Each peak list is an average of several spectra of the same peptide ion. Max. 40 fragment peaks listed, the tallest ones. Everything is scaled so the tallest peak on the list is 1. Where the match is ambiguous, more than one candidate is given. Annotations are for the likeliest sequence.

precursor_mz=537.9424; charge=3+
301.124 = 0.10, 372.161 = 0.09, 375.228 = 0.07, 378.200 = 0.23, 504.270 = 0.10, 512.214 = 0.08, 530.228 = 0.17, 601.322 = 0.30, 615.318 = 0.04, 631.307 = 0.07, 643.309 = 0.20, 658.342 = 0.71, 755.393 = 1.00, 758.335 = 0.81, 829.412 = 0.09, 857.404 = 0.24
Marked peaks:
y3 +VTR: 375.228
y4 +E: 504.270
y5 +P: 601.322
y6 +G: 658.342
y7 +P: 755.393
y7++: 378.200
b2 +YH: 301.124
b3 +A: 372.161
b5 +SA: 530.228
b6 +I: 643.309
b7 +D: 758.335
b8 +V: 857.404
b5-H2O: 512.214
a6: 615.318
a8: 829.412
Rank 1: YHASAIDVPGPEVTR, probability 99%
Mods: none | Molecular formula: C71H110N20O23 | Share of listed intensity explained: 98% | Order not fixed by the main ion series: Y1-H2, S4-A5, V13-R15

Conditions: The analysed material came from Zea mays. The peptide ions were fragmented by CID.